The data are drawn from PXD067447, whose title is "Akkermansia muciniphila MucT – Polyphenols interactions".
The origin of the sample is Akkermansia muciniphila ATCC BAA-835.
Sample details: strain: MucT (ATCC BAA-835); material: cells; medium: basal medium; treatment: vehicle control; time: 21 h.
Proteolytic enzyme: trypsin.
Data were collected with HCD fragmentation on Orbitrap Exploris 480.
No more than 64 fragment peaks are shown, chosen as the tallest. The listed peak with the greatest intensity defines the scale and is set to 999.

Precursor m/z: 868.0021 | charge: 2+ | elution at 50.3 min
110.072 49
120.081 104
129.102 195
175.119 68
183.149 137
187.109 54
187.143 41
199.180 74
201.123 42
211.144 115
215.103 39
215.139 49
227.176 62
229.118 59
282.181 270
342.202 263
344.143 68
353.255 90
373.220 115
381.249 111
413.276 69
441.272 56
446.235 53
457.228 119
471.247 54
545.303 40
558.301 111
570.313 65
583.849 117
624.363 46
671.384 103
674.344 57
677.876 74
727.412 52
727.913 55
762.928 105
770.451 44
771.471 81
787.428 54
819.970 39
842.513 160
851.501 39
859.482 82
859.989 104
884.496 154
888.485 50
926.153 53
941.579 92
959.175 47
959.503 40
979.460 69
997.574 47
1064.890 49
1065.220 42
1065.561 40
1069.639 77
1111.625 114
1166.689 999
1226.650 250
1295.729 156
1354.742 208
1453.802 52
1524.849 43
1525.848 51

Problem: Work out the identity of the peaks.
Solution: 175.119 [y1], 183.149 [a2], 211.144 [b2], 282.181 [b3], 353.255 [a4], 373.220 [y3], 381.249 [b4], 558.301 [y5], 671.384 [y6], 677.876 [y12^2+], 727.412 [y13^2+], 727.913 [y13^2+ 13C], 762.928 [y14^2+], 770.451 [y7], 851.501 [b8], 859.482 [precursor-17^2+], 859.989 [precursor-17^2+ 13C], 884.496 [y8], 997.574 [y9], 1111.625 [y10], 1226.650 [y11], 1354.742 [y12], 1453.802 [y13], 1524.849 [y14], 1525.848 [y14 13C]

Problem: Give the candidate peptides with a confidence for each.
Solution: PIAVKDNINVLGQPTR
Conf.: very strong
Not ruled out: none

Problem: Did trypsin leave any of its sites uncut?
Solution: The count is 1, after K5.

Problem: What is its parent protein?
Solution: Glutamyl-tRNA(Gln) amidotransferase subunit A (gatA, B2UMP4), residues 67 to 82.